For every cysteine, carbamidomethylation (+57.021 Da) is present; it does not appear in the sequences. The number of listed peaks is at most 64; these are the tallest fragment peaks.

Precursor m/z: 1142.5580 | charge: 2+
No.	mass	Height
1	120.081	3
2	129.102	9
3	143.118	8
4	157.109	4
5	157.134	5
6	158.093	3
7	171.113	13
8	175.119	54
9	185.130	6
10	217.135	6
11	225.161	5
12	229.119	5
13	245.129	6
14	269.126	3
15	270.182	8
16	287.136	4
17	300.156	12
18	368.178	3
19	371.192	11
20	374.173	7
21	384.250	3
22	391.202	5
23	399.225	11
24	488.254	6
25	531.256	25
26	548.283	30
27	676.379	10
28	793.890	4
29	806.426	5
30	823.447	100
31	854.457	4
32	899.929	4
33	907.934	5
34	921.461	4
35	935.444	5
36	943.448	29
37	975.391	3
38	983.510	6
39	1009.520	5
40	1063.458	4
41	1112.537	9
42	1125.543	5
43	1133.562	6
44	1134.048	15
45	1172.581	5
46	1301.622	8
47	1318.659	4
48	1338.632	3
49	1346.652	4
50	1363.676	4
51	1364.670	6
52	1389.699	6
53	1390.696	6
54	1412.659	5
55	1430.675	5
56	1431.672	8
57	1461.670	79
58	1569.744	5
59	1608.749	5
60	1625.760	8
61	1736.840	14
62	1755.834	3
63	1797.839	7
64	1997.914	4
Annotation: 175.119: y(1)+; 548.283: y(4)+; 676.379: y(5)+; 823.447: y(6)+; 1009.520: y(8)+; 1172.581: y(9)+; 1301.622: y(10)+; 1430.675: y(11)+; 793.890: y(12)++; 907.934: y(14)++; 943.448: y(15)++; 171.113: b(2)+; 270.182: b(3)+; 399.225: b(4)+; 854.457: b(8)+; 983.510: b(9)+; 1112.537: b(10)+; 1346.652: b(12)+; 1461.670: b(13)+; 1608.749: b(14)+; 1736.840: b(15)+; 157.109: y(1)-H2O+; 158.093: y(1)-NH3+; 287.136: y(2)-NH3+; 531.256: y(4)-NH3+; 806.426: y(6)-NH3+; 921.461: y(7)-NH3+; 1412.659: y(11)-H2O+; 1569.744: y(12)-NH3+; 1797.839: y(14)-NH3+; 1997.914: y(16)-NH3+; 143.118: a(2)+; 1318.659: a(12)+; 1133.562: parent-H2O++; 1134.048: parent-NH3++; 217.135: internal PF-CO; 229.119: internal VE; 245.129: internal PF; 300.156: internal AVE; 371.192: internal AVEA; 374.173: internal PFE; 391.202: internal DFK; 488.254: internal DFKP; 120.081: immonium F; 1431.672: y(11)+ isotope
Match: VAVEAPMREEYADFKPFER
P(correct): 99%
Modifications: none
Error: +0.9 ppm
Source protein: Reticulon-4 (RTN4, Q9NQC3)
Residues: 374-392
Residues the ladder does not order: V1-A2, P6-M7, P16-E18

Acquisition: The sample under study is from Homo sapiens. The sample: clinical group: histologically normal; time: fetal; material: brain; extract: basic reversed-phase peptide fractionation; method: basic reversed-phase fractionation, LTQ Orbitrap Elite; fraction: 07. Digested with trypsin. Fragmentation was carried out by HCD.